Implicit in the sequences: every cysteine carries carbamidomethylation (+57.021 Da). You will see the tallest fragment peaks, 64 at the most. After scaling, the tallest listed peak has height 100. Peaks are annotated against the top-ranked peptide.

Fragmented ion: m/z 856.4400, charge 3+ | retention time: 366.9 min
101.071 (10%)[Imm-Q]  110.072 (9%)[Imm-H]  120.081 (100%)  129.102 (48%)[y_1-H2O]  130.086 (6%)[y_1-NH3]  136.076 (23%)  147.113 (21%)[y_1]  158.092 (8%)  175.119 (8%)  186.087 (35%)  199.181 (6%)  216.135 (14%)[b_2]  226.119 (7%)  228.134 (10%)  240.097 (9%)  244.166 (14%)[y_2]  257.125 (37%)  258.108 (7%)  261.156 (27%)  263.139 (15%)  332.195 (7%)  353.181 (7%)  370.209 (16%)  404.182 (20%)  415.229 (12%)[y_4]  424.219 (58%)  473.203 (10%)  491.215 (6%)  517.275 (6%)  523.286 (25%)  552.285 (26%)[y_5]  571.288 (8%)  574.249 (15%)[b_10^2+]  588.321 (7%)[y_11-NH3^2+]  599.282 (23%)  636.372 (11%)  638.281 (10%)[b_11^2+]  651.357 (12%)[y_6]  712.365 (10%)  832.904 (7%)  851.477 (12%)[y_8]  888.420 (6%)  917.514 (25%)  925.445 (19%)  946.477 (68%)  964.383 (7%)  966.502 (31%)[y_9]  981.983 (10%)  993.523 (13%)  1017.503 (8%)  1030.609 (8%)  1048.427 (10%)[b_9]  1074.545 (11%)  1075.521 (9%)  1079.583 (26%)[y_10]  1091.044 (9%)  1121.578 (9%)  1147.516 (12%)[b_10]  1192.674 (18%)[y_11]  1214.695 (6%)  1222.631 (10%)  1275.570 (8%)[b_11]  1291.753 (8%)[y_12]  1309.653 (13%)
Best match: SKSEETQEEVQVLLDSLVHGNPK selected as M+1 (good)
PTMs: none
Formula: C109H180N30O41
Intensity explained: 31%
Bond coverage: 13 of 22
Organism: Homo sapiens
Observed mass: 2566.298 Da (M+1 peak)
Order not shown by the fragments: S1-K2, S3-E9, S16-L17, G20-N21

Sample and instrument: Organism(s): Homo sapiens. Conditions of this sample: material: ejaculated spermatozoa. Digestion protease: trypsin. The fragmentation method was HCD.